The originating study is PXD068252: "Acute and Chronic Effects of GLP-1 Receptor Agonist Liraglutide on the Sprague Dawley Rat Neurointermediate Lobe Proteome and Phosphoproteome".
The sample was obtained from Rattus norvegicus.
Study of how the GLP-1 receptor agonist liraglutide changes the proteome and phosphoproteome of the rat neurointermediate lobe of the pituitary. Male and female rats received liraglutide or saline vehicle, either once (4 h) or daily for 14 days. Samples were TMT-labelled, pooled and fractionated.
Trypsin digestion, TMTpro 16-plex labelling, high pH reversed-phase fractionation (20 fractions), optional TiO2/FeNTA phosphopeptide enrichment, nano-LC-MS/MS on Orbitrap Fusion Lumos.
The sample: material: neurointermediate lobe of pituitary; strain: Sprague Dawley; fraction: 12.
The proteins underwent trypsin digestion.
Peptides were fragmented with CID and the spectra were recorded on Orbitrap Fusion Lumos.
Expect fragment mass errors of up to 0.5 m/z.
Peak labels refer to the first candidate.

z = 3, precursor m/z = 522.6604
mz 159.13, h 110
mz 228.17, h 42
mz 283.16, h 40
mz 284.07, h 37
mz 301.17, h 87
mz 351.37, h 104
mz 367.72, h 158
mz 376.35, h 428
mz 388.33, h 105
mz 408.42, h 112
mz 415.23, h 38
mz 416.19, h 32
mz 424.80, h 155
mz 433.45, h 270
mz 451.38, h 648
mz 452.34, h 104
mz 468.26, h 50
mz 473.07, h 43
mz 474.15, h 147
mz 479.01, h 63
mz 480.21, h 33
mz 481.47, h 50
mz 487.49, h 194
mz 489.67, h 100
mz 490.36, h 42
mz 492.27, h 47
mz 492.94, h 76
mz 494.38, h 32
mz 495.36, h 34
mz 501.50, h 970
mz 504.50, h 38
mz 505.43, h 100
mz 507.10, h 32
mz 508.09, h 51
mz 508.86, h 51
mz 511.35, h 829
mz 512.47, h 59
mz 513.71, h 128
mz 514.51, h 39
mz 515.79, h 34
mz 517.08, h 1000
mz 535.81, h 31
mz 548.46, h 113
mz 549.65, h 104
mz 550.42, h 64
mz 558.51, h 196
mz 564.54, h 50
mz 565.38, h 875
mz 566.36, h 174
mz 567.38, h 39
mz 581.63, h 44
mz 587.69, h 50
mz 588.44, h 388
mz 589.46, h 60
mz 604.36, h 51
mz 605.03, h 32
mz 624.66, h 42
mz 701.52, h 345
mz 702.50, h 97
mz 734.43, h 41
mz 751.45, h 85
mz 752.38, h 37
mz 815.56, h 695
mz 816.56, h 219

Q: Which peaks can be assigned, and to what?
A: Imm-W = 159.13, b4++ = 351.37, y3++ = 376.35, b5++ = 408.42, y4++ = 433.45, y1 = 451.38, y1 M+1 = 452.34, y5++ = 489.67, b6++ = 501.50, prec-H2O+++ = 517.08, y2-NH3 = 548.46, b7++ = 558.51, y2 = 565.38, y2 M+1 = 566.36, b3 = 588.44, b3 M+1 = 589.46, b4 = 701.52, b4 M+1 = 702.50, y3-NH3 = 734.43, y3 = 751.45, y3 M+1 = 752.38, b5 = 815.56, b5 M+1 = 816.56

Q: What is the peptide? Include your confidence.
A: [TMTpro]-LAVLNWNK[TMTpro] - confident, 99%